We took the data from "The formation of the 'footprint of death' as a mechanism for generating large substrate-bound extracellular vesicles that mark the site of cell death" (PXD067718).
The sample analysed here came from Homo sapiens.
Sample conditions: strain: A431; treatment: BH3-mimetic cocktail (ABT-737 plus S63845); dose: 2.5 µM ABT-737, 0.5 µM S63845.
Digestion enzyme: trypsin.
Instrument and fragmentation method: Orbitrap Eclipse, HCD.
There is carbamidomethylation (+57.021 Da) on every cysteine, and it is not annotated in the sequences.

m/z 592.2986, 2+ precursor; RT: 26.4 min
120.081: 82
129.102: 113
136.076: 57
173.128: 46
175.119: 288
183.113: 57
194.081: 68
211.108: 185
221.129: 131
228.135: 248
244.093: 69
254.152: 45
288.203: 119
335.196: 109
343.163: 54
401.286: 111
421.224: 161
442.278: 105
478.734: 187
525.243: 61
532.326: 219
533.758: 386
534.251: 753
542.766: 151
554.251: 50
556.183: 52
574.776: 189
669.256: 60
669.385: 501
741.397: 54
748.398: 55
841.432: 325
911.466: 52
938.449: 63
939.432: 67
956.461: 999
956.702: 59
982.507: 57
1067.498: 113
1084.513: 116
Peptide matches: {"VQDGDHMIIR": "high"}
Chemical formula: C49H82N16O16S; Mass error: +0.9 ppm; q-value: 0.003; Protein: Retinol-binding protein 1 (RBP1, P09455); Residues: 44-53; Stretches of unproven order: G4-D5
Fragment annotation: 175.119 (y1), 211.108 (b2-NH3), 228.135 (b2), 244.093 (internal QD), 288.203 (y2), 335.196 (y5^2), 343.163 (b3), 401.286 (y3), 421.224 (y7^2), 478.734 (y8^2), 532.326 (y4), 533.758 (y9-H2O^2), 534.251 (y9-NH3^2), 542.766 (y9^2), 669.385 (y5), 841.432 (y7), 938.449 (y8-H2O), 939.432 (y8-NH3), 956.461 (y8), 1067.498 (y9-NH3), 1084.513 (y9)